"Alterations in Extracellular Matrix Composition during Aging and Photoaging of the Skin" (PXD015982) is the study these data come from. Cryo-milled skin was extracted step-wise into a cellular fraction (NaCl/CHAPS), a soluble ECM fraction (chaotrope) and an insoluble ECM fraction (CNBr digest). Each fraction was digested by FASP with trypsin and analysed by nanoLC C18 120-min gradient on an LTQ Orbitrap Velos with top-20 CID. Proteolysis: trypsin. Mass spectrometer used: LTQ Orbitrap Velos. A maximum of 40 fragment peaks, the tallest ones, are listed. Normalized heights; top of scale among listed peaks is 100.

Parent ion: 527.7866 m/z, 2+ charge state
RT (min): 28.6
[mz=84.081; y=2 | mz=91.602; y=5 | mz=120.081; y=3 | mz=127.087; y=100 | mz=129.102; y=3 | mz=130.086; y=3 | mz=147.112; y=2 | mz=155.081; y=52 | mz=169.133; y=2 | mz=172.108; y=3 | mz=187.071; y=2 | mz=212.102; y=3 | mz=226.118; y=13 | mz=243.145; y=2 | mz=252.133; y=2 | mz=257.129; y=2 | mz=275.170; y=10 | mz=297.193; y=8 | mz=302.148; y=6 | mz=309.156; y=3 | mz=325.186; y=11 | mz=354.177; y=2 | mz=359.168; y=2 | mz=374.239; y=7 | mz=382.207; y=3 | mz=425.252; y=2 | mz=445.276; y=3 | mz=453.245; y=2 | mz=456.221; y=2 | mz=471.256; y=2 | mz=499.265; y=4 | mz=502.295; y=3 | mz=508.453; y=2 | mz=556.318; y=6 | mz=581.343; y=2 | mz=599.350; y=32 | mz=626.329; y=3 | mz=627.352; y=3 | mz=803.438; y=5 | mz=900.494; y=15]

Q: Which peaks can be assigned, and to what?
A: 147.112: y1 +K; 275.170: y3 +GA; 374.239: y4 +V; 445.276: y5 +A; 502.295: y6 +G; 599.350: y7 +P; 803.438: y9 +GF; 900.494: y10 +P; 155.081: b2 +GP; 252.133: b3 +P; 309.156: b4 +G; 456.221: b5 +F; 129.102: y1-18; 130.086: y1-17; 127.087: a2; 226.118: internal PGA; 302.148: internal PGF; 325.186: internal PGAV; 359.168: internal GFPG; 382.207: internal PGAVG; 453.245: internal PGAVGA; 84.081: immonium K-17; 120.081: immonium F

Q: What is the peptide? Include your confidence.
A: GPPGFPGAVGAK
Posterior probability: 0.99

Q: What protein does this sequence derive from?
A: Collagen alpha-1(I) chain (COL1A1, P02452), residues 341 to 352.

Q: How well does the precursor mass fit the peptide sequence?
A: From the calculated m/z, 527.7876, an error of -2.0 ppm follows.

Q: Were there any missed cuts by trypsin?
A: Missed sites: 0.

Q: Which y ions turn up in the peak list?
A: y1, y3, y4, y5, y6, y7, y9 and y10.